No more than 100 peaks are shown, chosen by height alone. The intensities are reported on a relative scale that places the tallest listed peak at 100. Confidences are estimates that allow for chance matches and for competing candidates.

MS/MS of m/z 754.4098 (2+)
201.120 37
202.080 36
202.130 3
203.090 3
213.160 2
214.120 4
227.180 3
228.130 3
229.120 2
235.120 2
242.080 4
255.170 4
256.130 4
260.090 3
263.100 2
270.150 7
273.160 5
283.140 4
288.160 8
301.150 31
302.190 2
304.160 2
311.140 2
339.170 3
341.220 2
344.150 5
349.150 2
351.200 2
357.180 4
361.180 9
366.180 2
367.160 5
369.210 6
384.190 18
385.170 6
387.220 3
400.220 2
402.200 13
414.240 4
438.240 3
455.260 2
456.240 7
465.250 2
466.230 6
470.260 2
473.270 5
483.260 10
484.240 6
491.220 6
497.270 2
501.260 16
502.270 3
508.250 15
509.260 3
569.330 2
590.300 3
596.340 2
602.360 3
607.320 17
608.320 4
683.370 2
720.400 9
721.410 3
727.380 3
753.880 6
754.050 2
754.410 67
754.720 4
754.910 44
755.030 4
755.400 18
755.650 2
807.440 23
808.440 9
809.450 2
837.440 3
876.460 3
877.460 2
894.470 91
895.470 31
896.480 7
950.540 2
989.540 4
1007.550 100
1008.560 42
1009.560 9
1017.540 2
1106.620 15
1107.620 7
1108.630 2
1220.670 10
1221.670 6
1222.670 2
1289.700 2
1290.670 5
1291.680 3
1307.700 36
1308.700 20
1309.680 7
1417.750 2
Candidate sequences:
#1 TVSNVISSIVFGER (confidence 99%)
Modified residues: none
Elemental formula: C66H110N18O22
Calculated monoisotopic mass: 1506.8042 Da
Precursor error: +0.6 ppm
Share of listed intensity explained: 84%
Backbone bonds with an ion: 11 of 13
Residues whose order the peaks leave open: T1-V2, E13-R14
Fragment matches:
| m/z | ion |
|---|---|
| 1007.550 | y9 |
| 894.470 | y8 |
| 754.410 | prec²⁺ |
| 754.910 | prec²⁺ M+1 |
| 1008.560 | y9 M+1 |
| 201.120 | b2 |
| 202.080 | int. SN |
| 1307.700 | y12 |
| 301.150 | int. VSN |
| 895.470 | y8 M+1 |
| 807.440 | y7 |
| 1308.700 | y12 M+1 |
| 384.190 | b4-H2O |
| 607.320 | y5 |
| 501.260 | b5 |
| 1106.620 | y10 |
| 508.250 | y4 |
| 402.200 | b4 |
| 483.260 | b5-H2O |
| 1220.670 | y11 |
| 720.400 | y6 |
| 1009.560 | y9 M+2 |
| 361.180 | y3 |
| 808.440 | y7 M+1 |
| 288.160 | b3 |
| 1107.620 | y10 M+1 |
| 896.480 | y8 M+2 |
| 270.150 | b3-H2O |
| 491.220 | y4-NH3 |
| 385.170 | b4-NH3 |
| 484.240 | b5-NH3 |
| 1221.670 | y11 M+1 |
| 344.150 | y3-NH3 |
| 473.270 | a5 |
| 1290.670 | y12-NH3 |
| 608.320 | y5 M+1 |
| 989.540 | y9-H2O |
| 214.120 | int. NV |
| 283.140 | int. VSN-H2O |
| 721.410 | y6 M+1 |
| 590.300 | y5-NH3 |
| 1291.680 | y12-NH3 M+1 |
| 876.460 | y8-H2O |
| 1289.700 | y12-H2O |
| 213.160 | int. VI |
| 596.340 | b6-H2O |
| 1108.630 | y10 M+2 |
| 683.370 | b7-H2O |
| 877.460 | y8-H2O M+1 |
| 809.450 | y7 M+2 |
| 1222.670 | y11 M+2 |
| 400.220 | int. VSNV |
| 304.160 | y2 |

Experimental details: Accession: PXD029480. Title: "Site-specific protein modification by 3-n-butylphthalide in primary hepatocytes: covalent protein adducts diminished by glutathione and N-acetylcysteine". The sample was prepared from Rattus norvegicus. Proteins were digested with trypsin. The peptides were measured on Q Exactive HF-X.